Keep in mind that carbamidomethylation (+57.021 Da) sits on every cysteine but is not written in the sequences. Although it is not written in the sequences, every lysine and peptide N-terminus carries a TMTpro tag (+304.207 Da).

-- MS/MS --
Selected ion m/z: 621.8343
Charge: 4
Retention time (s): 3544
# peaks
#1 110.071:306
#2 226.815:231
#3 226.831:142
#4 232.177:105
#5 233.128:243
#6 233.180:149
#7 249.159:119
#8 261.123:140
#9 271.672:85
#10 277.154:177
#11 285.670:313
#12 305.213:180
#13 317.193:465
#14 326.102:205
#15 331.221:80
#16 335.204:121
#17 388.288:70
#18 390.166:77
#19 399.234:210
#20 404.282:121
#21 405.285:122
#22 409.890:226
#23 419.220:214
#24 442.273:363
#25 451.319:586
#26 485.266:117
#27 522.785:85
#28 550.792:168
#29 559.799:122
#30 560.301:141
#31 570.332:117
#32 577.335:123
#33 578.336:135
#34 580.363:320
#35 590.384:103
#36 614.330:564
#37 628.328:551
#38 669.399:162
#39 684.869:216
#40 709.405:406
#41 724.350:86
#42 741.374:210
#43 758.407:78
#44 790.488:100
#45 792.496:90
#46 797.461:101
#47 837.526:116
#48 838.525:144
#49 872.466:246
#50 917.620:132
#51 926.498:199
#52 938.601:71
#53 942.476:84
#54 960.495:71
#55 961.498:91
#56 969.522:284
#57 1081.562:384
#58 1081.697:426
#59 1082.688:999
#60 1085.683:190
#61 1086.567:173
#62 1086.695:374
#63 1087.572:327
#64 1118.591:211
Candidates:
1. HQVQYTGHLFPYEEK [99%]
Mods: only the fixed ones
Elemental formula: C103[13C]14H172N24[15N]4O31
Error: -0.5 ppm
Matched intensity: 45%
Cleavages seen: 12 of 14
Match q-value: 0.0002
Precursor neutral mass: 2483.308 Da
Marked peaks: imm(H) = 110.071; internal PY-28 = 233.128; internal PY = 261.123; b2-17^2 = 277.154; b2^2 = 285.670; tag ion = 305.213; b3^2 = 335.204; internal PYE = 390.166; b4^2 = 399.234; b8^3 = 419.220; b1 = 442.273; y1 = 451.319; y5^2 = 485.266; b7-18^2 = 550.792; b7^2 = 559.799; b7^2 13C = 560.301; b2 = 570.332; y2 = 580.363; b8^2 = 628.328; b3 = 669.399; b9^2 = 684.869; y3 = 709.405; b10^2 = 758.407; b4 = 797.461; y4 = 872.466; y5 = 969.522; b7 = 1118.591

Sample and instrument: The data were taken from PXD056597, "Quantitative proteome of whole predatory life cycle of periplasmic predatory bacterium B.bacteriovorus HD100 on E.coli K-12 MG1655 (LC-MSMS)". The specimen is from Bdellovibrio bacteriovorus HD100. The sample: strain: HD100 and K-12 MG1655; material: cell pellet; genotype: wild type; medium: Ca/HEPES buffer. The protease used was trypsin. Source instrument: Orbitrap Fusion Lumos.